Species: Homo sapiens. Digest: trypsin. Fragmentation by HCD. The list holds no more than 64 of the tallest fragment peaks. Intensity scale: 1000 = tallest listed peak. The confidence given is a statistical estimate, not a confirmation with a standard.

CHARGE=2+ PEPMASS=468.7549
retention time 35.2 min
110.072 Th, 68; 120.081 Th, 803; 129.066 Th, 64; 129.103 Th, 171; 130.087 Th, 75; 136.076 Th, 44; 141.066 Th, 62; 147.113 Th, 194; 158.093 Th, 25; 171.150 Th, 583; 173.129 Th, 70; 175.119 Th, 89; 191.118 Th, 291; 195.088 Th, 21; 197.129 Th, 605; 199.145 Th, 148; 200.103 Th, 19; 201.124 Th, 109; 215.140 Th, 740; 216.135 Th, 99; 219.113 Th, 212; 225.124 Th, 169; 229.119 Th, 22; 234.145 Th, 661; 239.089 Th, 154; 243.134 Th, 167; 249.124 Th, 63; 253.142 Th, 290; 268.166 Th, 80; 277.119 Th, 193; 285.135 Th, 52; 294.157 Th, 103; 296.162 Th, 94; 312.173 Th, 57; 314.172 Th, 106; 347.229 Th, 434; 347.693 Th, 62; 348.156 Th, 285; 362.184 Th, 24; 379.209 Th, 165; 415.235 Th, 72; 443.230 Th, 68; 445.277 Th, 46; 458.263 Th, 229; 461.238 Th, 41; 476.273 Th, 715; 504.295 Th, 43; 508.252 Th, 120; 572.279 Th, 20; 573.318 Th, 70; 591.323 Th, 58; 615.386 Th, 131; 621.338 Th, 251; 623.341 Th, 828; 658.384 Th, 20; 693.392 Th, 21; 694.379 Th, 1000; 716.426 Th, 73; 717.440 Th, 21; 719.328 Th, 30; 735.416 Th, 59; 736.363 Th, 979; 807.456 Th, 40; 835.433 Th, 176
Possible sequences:
#1 ELAFQ(+0.98)ISK - firm
Modifications: deamidation on Q5; Chemical formula: C43H69N9O14; Calculated monoisotopic mass: 935.4964 Da; Precursor neutral mass: 935.495 Da; Residues the ladder does not order: none
Peak identities:
- 147.113: y(1)
- 234.145: y(2)
- 347.229: y(3)
- 476.273: y(4)
- 623.341: y(5)
- 312.173: y(5)^2
- 694.379: y(6)
- 347.693: y(6)^2
- 807.456: y(7)
- 243.134: b(2)
- 314.172: b(3)
- 461.238: b(4)
- 129.103: y(1)-18
- 130.087: y(1)-17
- 216.135: y(2)-18
- 458.263: y(4)-18
- 225.124: b(2)-18
- 296.162: b(3)-18
- 443.230: b(4)-18
- 215.140: a(2)
- 173.129: int. IS-28
- 191.118: int. AF-28
- 201.124: int. IS
- 219.113: int. AF
- 249.124: int. FQ(+0.98)-28
- 277.119: int. FQ(+0.98)
- 348.156: int. AFQ(+0.98)
- 120.081: imm F